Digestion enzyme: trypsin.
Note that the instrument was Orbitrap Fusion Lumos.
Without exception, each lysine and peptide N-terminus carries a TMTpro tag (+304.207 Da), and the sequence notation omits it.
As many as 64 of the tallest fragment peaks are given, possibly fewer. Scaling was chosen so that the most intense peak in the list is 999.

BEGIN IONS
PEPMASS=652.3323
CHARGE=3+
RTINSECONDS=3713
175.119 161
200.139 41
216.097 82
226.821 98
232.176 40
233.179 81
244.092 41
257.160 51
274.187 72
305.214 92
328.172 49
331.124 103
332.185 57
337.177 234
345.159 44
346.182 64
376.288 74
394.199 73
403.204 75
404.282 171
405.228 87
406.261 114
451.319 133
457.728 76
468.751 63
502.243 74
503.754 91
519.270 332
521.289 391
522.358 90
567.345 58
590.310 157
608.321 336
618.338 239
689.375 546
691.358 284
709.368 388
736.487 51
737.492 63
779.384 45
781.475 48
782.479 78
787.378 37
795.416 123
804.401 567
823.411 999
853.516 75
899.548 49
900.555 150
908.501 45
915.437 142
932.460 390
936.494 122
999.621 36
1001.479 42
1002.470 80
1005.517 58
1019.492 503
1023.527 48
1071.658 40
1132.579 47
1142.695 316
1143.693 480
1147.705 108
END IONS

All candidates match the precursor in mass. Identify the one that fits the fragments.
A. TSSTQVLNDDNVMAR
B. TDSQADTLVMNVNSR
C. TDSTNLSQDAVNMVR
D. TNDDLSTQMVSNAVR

Option C. b and y ions matched to peaks: 4 for A, 4 for B, 17 for C and 4 for D.

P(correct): 99%
Marked peaks: 175.119 y1 | 274.187 y2 | 405.228 y3 | 519.270 y4 | 618.338 y5 | 689.375 y6 | 804.401 y7 | 932.460 y8 | 1019.492 y9 | 1132.579 y10 | 406.261 b1 | 521.289 b2 | 608.321 b3 | 709.368 b4 | 823.411 b5 | 936.494 b6 | 1023.527 b7 | 257.160 y2-NH3 | 502.243 y4-NH3 | 787.378 y7-NH3 | 915.437 y8-NH3 | 457.728 y8-H2O++ | 1001.479 y9-H2O | 1002.470 y9-NH3 | 590.310 b3-H2O | 691.358 b4-H2O | 1005.517 b7-H2O | 795.416 a5 | 908.501 a6 | 216.097 TN internal | 244.092 QD internal | 331.124 SQD internal | 345.159 VNM internal | 305.214 intact tag